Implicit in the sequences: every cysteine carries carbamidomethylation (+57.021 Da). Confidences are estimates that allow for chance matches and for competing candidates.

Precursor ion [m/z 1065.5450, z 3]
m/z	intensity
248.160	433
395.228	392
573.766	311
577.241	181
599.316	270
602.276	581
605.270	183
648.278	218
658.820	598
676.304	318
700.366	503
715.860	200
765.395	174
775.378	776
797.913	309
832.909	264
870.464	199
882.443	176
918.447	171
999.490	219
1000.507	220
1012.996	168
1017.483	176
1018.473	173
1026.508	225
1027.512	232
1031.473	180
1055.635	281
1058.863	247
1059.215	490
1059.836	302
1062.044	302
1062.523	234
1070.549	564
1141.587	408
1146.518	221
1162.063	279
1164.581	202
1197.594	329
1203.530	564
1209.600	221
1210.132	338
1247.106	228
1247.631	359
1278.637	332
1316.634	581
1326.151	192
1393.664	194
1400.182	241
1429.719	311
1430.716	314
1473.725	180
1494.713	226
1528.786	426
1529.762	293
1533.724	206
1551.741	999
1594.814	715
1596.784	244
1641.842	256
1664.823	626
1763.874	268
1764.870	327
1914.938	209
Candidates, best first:
1) MIAQYAVGGQEGLLVLGTDHAAEAVTGFFTK (0.90)
Molecular formula: C144H224N36O44S
Calculated mass: 3193.6118 Da
Mass error: +0.4 ppm
Share of listed intensity explained: 34%
Bond coverage: 15 of 30
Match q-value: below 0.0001
Protein match: NH(3)-dependent NAD(+) synthetase (nadE, A0ABN3ZMI8)
Protein's organism: Bacillus atrophaeus
Order taken from the database: M1-V7, G8-L14, A24-V25, G27-F28, T30-K31
Explained peaks:
* 1551.741 = y15+
* 1664.823 = y16+
* 1070.549 = y10+
* 700.366 = y6+
* 248.160 = y2+
* 1141.587 = y11+
* 395.228 = y3+
* 1278.637 = y12+
* 1764.870 = y17+ isotope
* 599.316 = y5+
* 1763.874 = y17+
* 832.909 = y16++
* 1027.512 = b20++
* 1494.713 = y14+
* 1209.600 = y24++
* 999.490 = y9+
* 1533.724 = y15-H2O+
* 870.464 = y8+
* 1393.664 = y13+
* 882.443 = y17++

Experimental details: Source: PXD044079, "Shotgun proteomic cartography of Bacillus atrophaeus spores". Taxon: Bacillus atrophaeus ATCC 9372. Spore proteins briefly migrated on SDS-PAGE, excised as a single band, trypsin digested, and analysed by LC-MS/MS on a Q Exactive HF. Sample conditions: strain: ATCC 9372; material: spores; extract: SDS-PAGE single band, trypsin digest. Protease: trypsin. Recorded on Q Exactive HF.